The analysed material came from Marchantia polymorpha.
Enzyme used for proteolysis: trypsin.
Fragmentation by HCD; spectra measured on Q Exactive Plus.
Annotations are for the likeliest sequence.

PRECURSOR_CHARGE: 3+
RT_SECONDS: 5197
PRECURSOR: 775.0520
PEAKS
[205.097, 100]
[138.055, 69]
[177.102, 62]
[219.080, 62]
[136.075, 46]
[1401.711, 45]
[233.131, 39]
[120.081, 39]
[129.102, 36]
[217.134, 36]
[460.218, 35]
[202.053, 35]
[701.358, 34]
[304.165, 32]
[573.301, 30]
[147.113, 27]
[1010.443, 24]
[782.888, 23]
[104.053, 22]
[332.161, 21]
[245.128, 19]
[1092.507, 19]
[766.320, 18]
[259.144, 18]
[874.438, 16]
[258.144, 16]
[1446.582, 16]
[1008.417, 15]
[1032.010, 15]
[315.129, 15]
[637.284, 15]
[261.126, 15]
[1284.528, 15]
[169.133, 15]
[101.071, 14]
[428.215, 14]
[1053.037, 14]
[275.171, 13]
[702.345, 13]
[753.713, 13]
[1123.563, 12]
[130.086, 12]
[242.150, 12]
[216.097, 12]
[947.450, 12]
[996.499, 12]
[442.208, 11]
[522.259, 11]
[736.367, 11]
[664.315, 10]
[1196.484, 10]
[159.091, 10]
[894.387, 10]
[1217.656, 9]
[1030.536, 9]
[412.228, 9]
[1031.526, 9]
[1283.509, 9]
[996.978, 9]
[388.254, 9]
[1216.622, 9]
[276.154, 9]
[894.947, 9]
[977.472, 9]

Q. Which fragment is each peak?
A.
b2: 219.080
Y immonium: 136.075
y13: 1401.711
y1-H2O: 129.102
y13^2+: 701.358
a3: 304.165
y1: 147.113
y14^2+: 782.888
M immonium: 104.053
b3: 332.161
y10: 1092.507
y3-NH3: 258.144
internal-GEQ: 315.129
Q immonium: 101.071
internal-LGEQ: 428.215
y19^2+: 1053.037
y3: 275.171
precursor-CH4SO^3+: 753.713
y1-NH3: 130.086
b17-H2O^2+: 947.450
y18^2+: 996.499
y6: 664.315
y4: 412.228
y16-NH3^2+: 894.947
y9: 977.472

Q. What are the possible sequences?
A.
- AM(ox)LGEQLYPLVDALEHDHAGK (almost certain)

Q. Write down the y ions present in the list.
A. y1, y3, y4, y6, y9, y10, y13, y14, y18 and y19.

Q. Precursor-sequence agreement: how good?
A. The mass error is +1.2 ppm, as the calculated m/z is 775.0511.

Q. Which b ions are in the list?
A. b2 and b3.